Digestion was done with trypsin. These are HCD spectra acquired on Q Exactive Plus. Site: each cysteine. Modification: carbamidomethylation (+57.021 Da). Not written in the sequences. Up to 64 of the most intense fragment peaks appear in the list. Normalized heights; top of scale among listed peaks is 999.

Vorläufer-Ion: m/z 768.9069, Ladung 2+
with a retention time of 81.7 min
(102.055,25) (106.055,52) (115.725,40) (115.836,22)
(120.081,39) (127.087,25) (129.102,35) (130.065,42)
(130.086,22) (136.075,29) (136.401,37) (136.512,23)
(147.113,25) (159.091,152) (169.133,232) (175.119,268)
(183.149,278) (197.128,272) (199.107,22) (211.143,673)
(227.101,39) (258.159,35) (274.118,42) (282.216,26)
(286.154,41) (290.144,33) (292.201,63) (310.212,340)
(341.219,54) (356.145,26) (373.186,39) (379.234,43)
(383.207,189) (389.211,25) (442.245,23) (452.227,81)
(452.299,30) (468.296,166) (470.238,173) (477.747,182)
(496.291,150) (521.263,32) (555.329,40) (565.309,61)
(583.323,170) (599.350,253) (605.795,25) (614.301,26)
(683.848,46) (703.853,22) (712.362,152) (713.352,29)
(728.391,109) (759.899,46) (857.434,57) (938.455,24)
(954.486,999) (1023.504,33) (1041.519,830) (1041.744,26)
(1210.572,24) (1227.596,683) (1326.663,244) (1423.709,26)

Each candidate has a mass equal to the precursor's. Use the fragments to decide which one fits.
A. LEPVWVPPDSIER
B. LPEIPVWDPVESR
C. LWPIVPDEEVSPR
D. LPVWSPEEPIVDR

D, peptide LPVWSPEEPIVDR.

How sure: 0.99
Fragment matches: {"102.055": "imm. E", "159.091": "imm. W", "169.133": "PV-CO internal", "175.119": "y_1+", "183.149": "a_2+", "197.128": "PV internal", "199.107": "PE-CO internal", "211.143": "b_2+", "227.101": "PE internal", "258.159": "VW-CO internal", "274.118": "WS internal", "282.216": "a_3+", "286.154": "VW internal", "290.144": "y_2+", "292.201": "b_3-H2O+", "310.212": "b_3+", "356.145": "PEE internal", "373.186": "VWS internal", "383.207": "PVW internal", "389.211": "y_3+", "468.296": "a_4+", "470.238": "PVWS internal", "477.747": "y_8++", "496.291": "b_4+", "521.263": "y_9++", "555.329": "a_5+", "565.309": "b_5-H2O+", "583.323": "b_5+", "599.350": "y_5+", "605.795": "y_10-NH3++", "614.301": "y_10++", "703.853": "y_12-NH3++", "712.362": "y_12++", "728.391": "y_6+", "759.899": "parent-H2O++", "857.434": "y_7+", "938.455": "b_8+", "954.486": "y_8+", "1023.504": "y_9-H2O+", "1041.519": "y_9+", "1210.572": "y_10-NH3+", "1227.596": "y_10+", "1326.663": "y_11+", "1423.709": "y_12+"}